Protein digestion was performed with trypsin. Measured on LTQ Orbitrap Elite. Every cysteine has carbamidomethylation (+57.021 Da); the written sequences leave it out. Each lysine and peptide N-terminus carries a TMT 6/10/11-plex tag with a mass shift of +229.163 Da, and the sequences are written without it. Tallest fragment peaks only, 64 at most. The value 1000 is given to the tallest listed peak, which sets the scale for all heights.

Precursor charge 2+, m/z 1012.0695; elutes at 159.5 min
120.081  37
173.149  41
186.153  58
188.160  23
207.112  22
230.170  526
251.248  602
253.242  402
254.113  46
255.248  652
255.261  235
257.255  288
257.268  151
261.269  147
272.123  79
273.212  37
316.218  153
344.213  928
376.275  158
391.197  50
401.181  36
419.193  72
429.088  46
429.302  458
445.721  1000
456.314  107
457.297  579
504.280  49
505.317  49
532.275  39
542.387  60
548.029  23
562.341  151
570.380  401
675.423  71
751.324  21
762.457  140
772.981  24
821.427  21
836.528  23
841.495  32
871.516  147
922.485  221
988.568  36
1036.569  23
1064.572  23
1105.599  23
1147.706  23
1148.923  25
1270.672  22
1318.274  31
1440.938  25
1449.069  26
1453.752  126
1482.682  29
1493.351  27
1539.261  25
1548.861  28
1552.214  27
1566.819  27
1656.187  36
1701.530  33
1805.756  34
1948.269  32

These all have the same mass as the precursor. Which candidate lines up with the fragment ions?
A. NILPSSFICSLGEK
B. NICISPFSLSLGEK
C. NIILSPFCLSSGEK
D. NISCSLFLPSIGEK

It's A: NILPSSFICSLGEK.

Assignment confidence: almost certain
What each peak is: immonium F at 120.08 | intact tag at 230.17 | int(PSS-H2O) at 254.11 | int(PSS) at 272.12 | a1 at 316.22 | b1 at 344.21 | y1 at 376.28 | int(PSSF) at 419.19 | a2 at 429.30 | b2 at 457.30 | y2 at 505.32 | int(PSSFI) at 532.28 | a3 at 542.39 | y3 at 562.34 | b3 at 570.38 | y4 at 675.42 | y5 at 762.46 | b6 at 841.50 | y6 at 922.49 | b7 at 988.57 | y11 at 1453.75